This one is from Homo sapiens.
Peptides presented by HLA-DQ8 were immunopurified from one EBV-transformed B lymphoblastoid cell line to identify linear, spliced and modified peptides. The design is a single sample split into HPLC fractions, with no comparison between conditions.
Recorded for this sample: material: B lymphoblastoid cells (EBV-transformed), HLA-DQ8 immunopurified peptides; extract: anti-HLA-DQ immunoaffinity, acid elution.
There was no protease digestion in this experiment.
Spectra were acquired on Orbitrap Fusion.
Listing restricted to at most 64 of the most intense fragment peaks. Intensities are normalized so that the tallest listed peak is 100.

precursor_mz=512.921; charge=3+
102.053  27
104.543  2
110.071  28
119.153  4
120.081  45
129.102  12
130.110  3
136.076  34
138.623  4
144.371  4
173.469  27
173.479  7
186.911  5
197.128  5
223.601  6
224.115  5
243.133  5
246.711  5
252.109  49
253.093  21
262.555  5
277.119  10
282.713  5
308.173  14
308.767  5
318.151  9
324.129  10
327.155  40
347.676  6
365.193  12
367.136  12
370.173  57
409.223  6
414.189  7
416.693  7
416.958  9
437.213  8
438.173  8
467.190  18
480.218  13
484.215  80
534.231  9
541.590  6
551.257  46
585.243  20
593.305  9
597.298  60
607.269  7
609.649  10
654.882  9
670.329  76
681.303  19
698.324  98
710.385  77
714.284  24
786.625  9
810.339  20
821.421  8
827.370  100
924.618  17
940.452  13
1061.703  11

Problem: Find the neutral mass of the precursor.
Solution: Multiplying (m/z − 1.00728) by 3 gives a neutral mass of 1535.741 Da.

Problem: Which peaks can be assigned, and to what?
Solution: y3 = 370.173, y4 = 484.215, y5 = 597.298, y6 = 710.385, b3 = 308.173, b4 = 437.213, b5 = 551.257, b6 = 698.324, b7 = 827.370, b7^2 = 414.189, b8 = 940.452, y4-NH3 = 467.190, y7-H2O = 821.421, b5-NH3 = 534.231, b6-NH3 = 681.303, b7-NH3 = 810.339, a6 = 670.329, internal NH-CO = 224.115, internal EL = 243.133, internal NH = 252.109, internal HD = 253.093, internal FE = 277.119, internal GHE = 324.129, internal INH = 365.193, internal NHD = 367.136, internal GHEN = 438.173, internal INHD = 480.218, imm(E) = 102.053, imm(H) = 110.071, imm(F) = 120.081

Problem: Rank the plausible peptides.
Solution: IGHENFELINHDV
Confidence: 0.99

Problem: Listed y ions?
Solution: y3, y4, y5 and y6.

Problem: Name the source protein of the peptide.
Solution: UDP-glucuronic acid decarboxylase 1 (UXS1, Q8NBZ7), residues 133 to 145.

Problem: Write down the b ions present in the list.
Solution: b3, b4, b5, b6, b7 and b8.

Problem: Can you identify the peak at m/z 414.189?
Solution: The peak at m/z 414.189 comes from b7^2, that is, the first 7 residues (IGHENFE), charge 2+.